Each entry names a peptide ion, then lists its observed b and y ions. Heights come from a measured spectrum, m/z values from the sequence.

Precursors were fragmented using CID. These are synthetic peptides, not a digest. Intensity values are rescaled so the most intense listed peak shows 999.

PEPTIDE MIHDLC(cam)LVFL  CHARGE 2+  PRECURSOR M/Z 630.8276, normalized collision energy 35
m_z = 279.17, rel = 559, annotation = y2
m_z = 378.24, rel = 40, annotation = y3
m_z = 382.19, rel = 10, annotation = b3
m_z = 442.21, rel = 20, annotation = b7 2+
m_z = 491.32, rel = 150, annotation = y4
m_z = 508.77, rel = 110, annotation = y8 2+
m_z = 565.28, rel = 629, annotation = b9 2+
m_z = 610.30, rel = 40, annotation = b5
m_z = 651.35, rel = 10, annotation = y5
m_z = 770.33, rel = 30, annotation = b6
m_z = 883.42, rel = 120, annotation = b7
m_z = 982.48, rel = 999, annotation = b8
m_z = 1016.52, rel = 50, annotation = y8
m_z = 1129.55, rel = 60, annotation = b9

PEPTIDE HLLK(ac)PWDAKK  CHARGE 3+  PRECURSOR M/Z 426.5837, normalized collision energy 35
m_z = 126.08, rel = 130, annotation = b2 2+
m_z = 147.11, rel = 60, annotation = y1
m_z = 173.63, rel = 20, annotation = y3 2+
m_z = 231.14, rel = 10, annotation = y4 2+
m_z = 251.15, rel = 400, annotation = b2
m_z = 267.67, rel = 200, annotation = b4 2+
m_z = 275.21, rel = 20, annotation = y2
m_z = 316.20, rel = 20, annotation = b5 2+
m_z = 346.24, rel = 290, annotation = y3
m_z = 364.23, rel = 140, annotation = b3
m_z = 372.71, rel = 719, annotation = y6 2+
m_z = 409.24, rel = 190, annotation = b6 2+
m_z = 457.76, rel = 90, annotation = y7 2+
m_z = 461.27, rel = 599, annotation = y4
m_z = 466.75, rel = 30, annotation = b7 2+
m_z = 502.27, rel = 20, annotation = b8 2+
m_z = 514.30, rel = 380, annotation = y8 2+
m_z = 534.34, rel = 999, annotation = b4
m_z = 566.32, rel = 20, annotation = b9 2+
m_z = 570.84, rel = 350, annotation = y9 2+
m_z = 631.39, rel = 60, annotation = b5
m_z = 647.35, rel = 210, annotation = y5
m_z = 744.40, rel = 749, annotation = y6
m_z = 817.47, rel = 20, annotation = b6
m_z = 914.51, rel = 10, annotation = y7
m_z = 932.50, rel = 30, annotation = b7
m_z = 1003.54, rel = 60, annotation = b8

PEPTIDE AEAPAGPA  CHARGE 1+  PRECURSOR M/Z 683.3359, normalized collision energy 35
m_z = 244.13, rel = 50, annotation = y3
m_z = 412.22, rel = 999, annotation = y5
m_z = 440.21, rel = 70, annotation = b5
m_z = 483.26, rel = 340, annotation = y6
m_z = 497.24, rel = 430, annotation = b6
m_z = 594.29, rel = 30, annotation = b7

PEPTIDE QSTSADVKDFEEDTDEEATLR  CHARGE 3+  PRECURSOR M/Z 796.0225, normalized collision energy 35
m_z = 288.20, rel = 26, annotation = y2
m_z = 317.15, rel = 26, annotation = b3
m_z = 359.69, rel = 39, annotation = y6 2+
m_z = 389.25, rel = 169, annotation = y3
m_z = 404.18, rel = 26, annotation = b4
m_z = 417.20, rel = 52, annotation = y7 2+
m_z = 460.29, rel = 246, annotation = y4
m_z = 466.72, rel = 13, annotation = b9 2+
m_z = 467.73, rel = 91, annotation = y8 2+
m_z = 475.21, rel = 91, annotation = b5
m_z = 525.24, rel = 26, annotation = y9 2+
m_z = 540.25, rel = 26, annotation = b10 2+
m_z = 589.33, rel = 324, annotation = y5
m_z = 590.24, rel = 156, annotation = b6
m_z = 604.78, rel = 104, annotation = b11 2+
m_z = 654.28, rel = 65, annotation = y11 2+
m_z = 669.30, rel = 117, annotation = b12 2+
m_z = 689.31, rel = 143, annotation = b7
m_z = 718.37, rel = 545, annotation = y6
m_z = 726.81, rel = 169, annotation = b13 2+
m_z = 727.82, rel = 65, annotation = y12 2+
m_z = 777.33, rel = 999, annotation = b14 2+
m_z = 785.33, rel = 130, annotation = y13 2+
m_z = 817.41, rel = 65, annotation = b8
m_z = 833.40, rel = 402, annotation = y7
m_z = 834.85, rel = 104, annotation = b15 2+
m_z = 849.38, rel = 234, annotation = y14 2+
m_z = 899.37, rel = 661, annotation = b16 2+
m_z = 932.43, rel = 26, annotation = b9
m_z = 934.45, rel = 428, annotation = y8
m_z = 956.43, rel = 311, annotation = y16 2+
m_z = 963.89, rel = 78, annotation = b17 2+
m_z = 991.94, rel = 182, annotation = y17 2+
m_z = 999.41, rel = 65, annotation = b18 2+
m_z = 1035.46, rel = 208, annotation = y18 2+
m_z = 1049.47, rel = 350, annotation = y9
m_z = 1079.50, rel = 117, annotation = b10
m_z = 1085.98, rel = 506, annotation = y19 2+
m_z = 1106.47, rel = 78, annotation = b20 2+
m_z = 1129.50, rel = 78, annotation = y20 2+
m_z = 1178.52, rel = 195, annotation = y10
m_z = 1208.54, rel = 52, annotation = b11
m_z = 1307.56, rel = 52, annotation = y11
m_z = 1337.59, rel = 26, annotation = b12
m_z = 1454.63, rel = 52, annotation = y12

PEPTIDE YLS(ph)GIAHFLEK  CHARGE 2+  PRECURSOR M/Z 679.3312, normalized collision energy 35
m_z = 276.16, rel = 90, annotation = y2
m_z = 277.15, rel = 200, annotation = b2
m_z = 372.71, rel = 30, annotation = y6 2+
m_z = 389.24, rel = 190, annotation = y3
m_z = 411.68, rel = 10, annotation = b7 2+
m_z = 429.25, rel = 10, annotation = y7 2+
m_z = 444.15, rel = 300, annotation = b3
m_z = 457.76, rel = 170, annotation = y8 2+
m_z = 485.22, rel = 20, annotation = b8 2+
m_z = 501.17, rel = 70, annotation = b4
m_z = 536.31, rel = 490, annotation = y4
m_z = 541.76, rel = 779, annotation = b9 2+
m_z = 597.80, rel = 60, annotation = y10 2+
m_z = 606.28, rel = 60, annotation = b10 2+
m_z = 614.26, rel = 230, annotation = b5
m_z = 673.37, rel = 90, annotation = y5
m_z = 744.40, rel = 999, annotation = y6
m_z = 822.35, rel = 160, annotation = b7
m_z = 857.49, rel = 70, annotation = y7
m_z = 914.51, rel = 749, annotation = y8
m_z = 969.42, rel = 90, annotation = b8
m_z = 1081.51, rel = 320, annotation = y9
m_z = 1082.51, rel = 170, annotation = b9
m_z = 1211.55, rel = 220, annotation = b10

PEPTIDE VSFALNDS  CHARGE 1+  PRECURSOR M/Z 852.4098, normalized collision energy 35
m_z = 334.18, rel = 30, annotation = b3
m_z = 335.12, rel = 30, annotation = y3
m_z = 405.21, rel = 130, annotation = b4
m_z = 448.20, rel = 170, annotation = y4
m_z = 518.30, rel = 450, annotation = b5
m_z = 519.24, rel = 170, annotation = y5
m_z = 632.34, rel = 350, annotation = b6
m_z = 666.31, rel = 310, annotation = y6
m_z = 747.37, rel = 999, annotation = b7
m_z = 753.34, rel = 30, annotation = y7

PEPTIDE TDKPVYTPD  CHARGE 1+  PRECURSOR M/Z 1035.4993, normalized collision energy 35
m_z = 541.30, rel = 100, annotation = b5
m_z = 691.33, rel = 170, annotation = y6
m_z = 704.36, rel = 260, annotation = b6
m_z = 805.41, rel = 999, annotation = b7
m_z = 819.42, rel = 130, annotation = y7
m_z = 902.46, rel = 30, annotation = b8

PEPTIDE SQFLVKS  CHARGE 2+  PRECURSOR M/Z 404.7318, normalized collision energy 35
m_z = 216.10, rel = 480, annotation = b2
m_z = 234.14, rel = 190, annotation = y2
m_z = 297.19, rel = 10, annotation = y5 2+
m_z = 333.21, rel = 100, annotation = y3
m_z = 352.21, rel = 420, annotation = b6 2+
m_z = 361.22, rel = 40, annotation = y6 2+
m_z = 363.17, rel = 130, annotation = b3
m_z = 446.30, rel = 190, annotation = y4
m_z = 476.25, rel = 130, annotation = b4
m_z = 575.32, rel = 639, annotation = b5
m_z = 593.37, rel = 999, annotation = y5
m_z = 703.41, rel = 200, annotation = b6

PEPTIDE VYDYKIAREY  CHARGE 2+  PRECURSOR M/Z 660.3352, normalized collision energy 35
m_z = 263.14, rel = 180, annotation = b2
m_z = 311.12, rel = 20, annotation = y2
m_z = 378.17, rel = 749, annotation = b3
m_z = 390.22, rel = 130, annotation = y6 2+
m_z = 391.71, rel = 20, annotation = b6 2+
m_z = 467.22, rel = 310, annotation = y3
m_z = 471.76, rel = 749, annotation = y7 2+
m_z = 505.28, rel = 150, annotation = b8 2+
m_z = 529.27, rel = 909, annotation = y8 2+
m_z = 538.26, rel = 999, annotation = y4
m_z = 541.23, rel = 140, annotation = b4
m_z = 569.80, rel = 679, annotation = b9 2+
m_z = 610.80, rel = 739, annotation = y9 2+
m_z = 669.32, rel = 70, annotation = b5
m_z = 779.44, rel = 719, annotation = y6
m_z = 782.41, rel = 320, annotation = b6
m_z = 853.45, rel = 130, annotation = b7
m_z = 942.50, rel = 689, annotation = y7
m_z = 1009.55, rel = 90, annotation = b8
m_z = 1057.53, rel = 539, annotation = y8
m_z = 1138.59, rel = 20, annotation = b9
m_z = 1220.59, rel = 40, annotation = y9

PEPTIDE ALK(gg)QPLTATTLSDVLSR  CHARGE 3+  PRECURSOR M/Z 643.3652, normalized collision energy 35
m_z = 185.13, rel = 10, annotation = b2
m_z = 262.15, rel = 290, annotation = y2
m_z = 326.69, rel = 30, annotation = b5 2+
m_z = 338.68, rel = 20, annotation = y6 2+
m_z = 375.24, rel = 190, annotation = y3
m_z = 383.23, rel = 100, annotation = b6 2+
m_z = 395.23, rel = 30, annotation = y7 2+
m_z = 427.27, rel = 170, annotation = b3
m_z = 433.76, rel = 60, annotation = b7 2+
m_z = 445.75, rel = 50, annotation = y8 2+
m_z = 469.28, rel = 80, annotation = b8 2+
m_z = 474.30, rel = 150, annotation = y4
m_z = 496.27, rel = 80, annotation = y9 2+
m_z = 519.80, rel = 130, annotation = b9 2+
m_z = 531.79, rel = 50, annotation = y10 2+
m_z = 555.32, rel = 210, annotation = b4
m_z = 570.32, rel = 380, annotation = b10 2+
m_z = 582.32, rel = 110, annotation = y11 2+
m_z = 589.33, rel = 490, annotation = y5
m_z = 626.87, rel = 799, annotation = b11 2+
m_z = 652.38, rel = 60, annotation = b5
m_z = 670.38, rel = 210, annotation = b12 2+
m_z = 676.36, rel = 999, annotation = y6
m_z = 687.39, rel = 160, annotation = y13 2+
m_z = 727.90, rel = 150, annotation = b13 2+
m_z = 751.41, rel = 70, annotation = y14 2+
m_z = 765.46, rel = 170, annotation = b6
m_z = 777.43, rel = 210, annotation = b14 2+
m_z = 789.45, rel = 460, annotation = y7
m_z = 833.97, rel = 440, annotation = b15 2+
m_z = 866.51, rel = 80, annotation = b7
m_z = 872.48, rel = 240, annotation = y15 2+
m_z = 877.49, rel = 220, annotation = b16 2+
m_z = 890.49, rel = 200, annotation = y8
m_z = 929.03, rel = 10, annotation = y16 2+
m_z = 937.55, rel = 60, annotation = b8
m_z = 991.54, rel = 90, annotation = y9
m_z = 1038.59, rel = 60, annotation = b9
m_z = 1062.58, rel = 30, annotation = y10
m_z = 1139.64, rel = 30, annotation = b10
m_z = 1163.63, rel = 40, annotation = y11